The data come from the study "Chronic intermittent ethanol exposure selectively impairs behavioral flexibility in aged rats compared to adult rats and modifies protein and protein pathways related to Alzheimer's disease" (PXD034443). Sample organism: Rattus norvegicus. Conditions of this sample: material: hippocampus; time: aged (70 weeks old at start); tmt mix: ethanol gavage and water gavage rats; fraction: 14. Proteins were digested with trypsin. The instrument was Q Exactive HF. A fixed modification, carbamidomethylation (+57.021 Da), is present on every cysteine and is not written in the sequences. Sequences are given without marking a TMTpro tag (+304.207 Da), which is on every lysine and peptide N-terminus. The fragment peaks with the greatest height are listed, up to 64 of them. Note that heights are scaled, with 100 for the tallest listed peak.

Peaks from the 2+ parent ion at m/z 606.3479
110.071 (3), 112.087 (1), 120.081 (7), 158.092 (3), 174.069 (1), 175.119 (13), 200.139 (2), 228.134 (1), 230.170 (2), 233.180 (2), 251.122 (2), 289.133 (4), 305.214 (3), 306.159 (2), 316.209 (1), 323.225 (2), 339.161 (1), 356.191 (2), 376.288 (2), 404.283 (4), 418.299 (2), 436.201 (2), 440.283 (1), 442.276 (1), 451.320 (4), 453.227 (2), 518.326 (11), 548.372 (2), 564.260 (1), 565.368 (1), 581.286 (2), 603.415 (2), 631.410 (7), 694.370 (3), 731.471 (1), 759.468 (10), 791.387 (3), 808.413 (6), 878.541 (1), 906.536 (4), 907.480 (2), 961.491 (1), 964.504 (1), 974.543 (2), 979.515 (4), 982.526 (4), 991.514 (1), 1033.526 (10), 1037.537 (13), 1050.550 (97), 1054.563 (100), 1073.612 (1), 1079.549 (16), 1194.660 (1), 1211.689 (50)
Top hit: VNIQFMR (99%)
Modified residues: only the fixed ones; Formula: C48[13C]7H91N13[15N]2O13S; Monoisotopic mass: 1210.6817 Da; Backbone bonds with an ion: 6 of 6; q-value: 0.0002; Protein match: Rab11 family-interacting protein 2 (Rab11fip2, A0A8I6A8W0); Residues: 138-144; Species: Rattus norvegicus
Ions assigned:
112.087: immonium R-NH3
120.081: immonium F
158.092: y1-NH3
175.119: y1
289.133: y2-NH3
305.214: tag ion
306.159: y2
356.191: NIQ internal
376.288: a1
404.283: b1
436.201: y3-NH3
453.227: y3
518.326: b2
564.260: y4-NH3
581.286: y4
603.415: a3
631.410: b3
694.370: y5
731.471: a4
759.468: b4
791.387: y6-NH3
808.413: y6
878.541: a5
906.536: b5
1211.689: precursor